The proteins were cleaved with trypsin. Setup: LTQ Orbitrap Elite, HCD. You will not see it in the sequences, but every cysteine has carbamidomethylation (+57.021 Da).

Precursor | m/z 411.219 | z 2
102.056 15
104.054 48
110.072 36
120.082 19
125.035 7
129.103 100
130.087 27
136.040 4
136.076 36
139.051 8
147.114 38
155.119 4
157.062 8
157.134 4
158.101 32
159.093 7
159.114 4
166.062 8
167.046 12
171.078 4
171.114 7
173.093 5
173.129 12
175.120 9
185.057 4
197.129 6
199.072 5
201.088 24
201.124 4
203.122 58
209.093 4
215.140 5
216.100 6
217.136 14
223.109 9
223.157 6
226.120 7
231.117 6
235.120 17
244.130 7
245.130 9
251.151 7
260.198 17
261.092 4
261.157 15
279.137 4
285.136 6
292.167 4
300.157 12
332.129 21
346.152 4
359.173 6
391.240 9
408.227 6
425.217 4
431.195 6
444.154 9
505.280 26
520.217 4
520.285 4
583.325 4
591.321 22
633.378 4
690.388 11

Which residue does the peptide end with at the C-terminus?
Lysine, i.e. K.

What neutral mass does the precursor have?
In daltons, 820.423, from (m/z − 1.00728) × 2.

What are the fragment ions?
147.11 y1
260.20 y2
391.24 y3
520.29 y4
591.32 y5
690.39 y6
231.12 b2
431.20 b4
129.10 y1-H2O
130.09 y1-NH3
203.12 a2
300.16 internal-VAE
332.13 internal-AEM
102.06 Imm-E
104.05 Imm-M

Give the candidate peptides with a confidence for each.
MVAEMIK (99%)

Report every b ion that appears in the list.
b2 and b4.

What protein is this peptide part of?
E3 ubiquitin ligase complex SCF subunit (SKP1, Q59WE2), residues 123 to 129.

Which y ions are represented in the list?
y1, y2, y3, y4, y5 and y6.